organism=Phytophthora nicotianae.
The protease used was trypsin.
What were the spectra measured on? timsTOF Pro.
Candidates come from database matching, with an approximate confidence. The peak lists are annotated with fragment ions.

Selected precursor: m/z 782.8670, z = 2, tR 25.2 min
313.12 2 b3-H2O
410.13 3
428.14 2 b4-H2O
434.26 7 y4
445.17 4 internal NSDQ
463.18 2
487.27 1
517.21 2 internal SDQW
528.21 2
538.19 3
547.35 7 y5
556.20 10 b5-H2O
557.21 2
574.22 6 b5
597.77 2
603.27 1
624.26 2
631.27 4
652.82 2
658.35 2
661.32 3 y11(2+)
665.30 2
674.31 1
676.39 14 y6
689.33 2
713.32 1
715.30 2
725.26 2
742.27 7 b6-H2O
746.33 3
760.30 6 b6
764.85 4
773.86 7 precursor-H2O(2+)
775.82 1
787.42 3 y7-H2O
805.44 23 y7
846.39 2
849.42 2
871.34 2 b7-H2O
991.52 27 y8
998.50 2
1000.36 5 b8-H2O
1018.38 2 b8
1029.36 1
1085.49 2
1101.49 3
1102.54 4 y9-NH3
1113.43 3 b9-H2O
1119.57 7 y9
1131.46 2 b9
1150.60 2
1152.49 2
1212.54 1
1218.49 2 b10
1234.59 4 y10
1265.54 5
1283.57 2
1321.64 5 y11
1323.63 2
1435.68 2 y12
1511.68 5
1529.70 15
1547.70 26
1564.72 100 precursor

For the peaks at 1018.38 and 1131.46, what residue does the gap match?
The gap amounts to 113.08; the matching residue is leucine or isoleucine (L/I) at residue mass 113.08.

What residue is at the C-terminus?
Lysine, symbol K.

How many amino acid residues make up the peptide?
Its length is 13 residues.

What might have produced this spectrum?
ENSDQWEELSVTK (99%)

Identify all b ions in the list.
b5, b6, b8, b9 and b10.

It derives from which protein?
Ubiquitin-like domain-containing protein (AM587_10015788, W2J5J9), residues 80 to 92.

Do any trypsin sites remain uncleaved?
The peptide contains none.

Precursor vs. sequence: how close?
The m/z should be 782.8599 in theory, so the error is +9.0 ppm.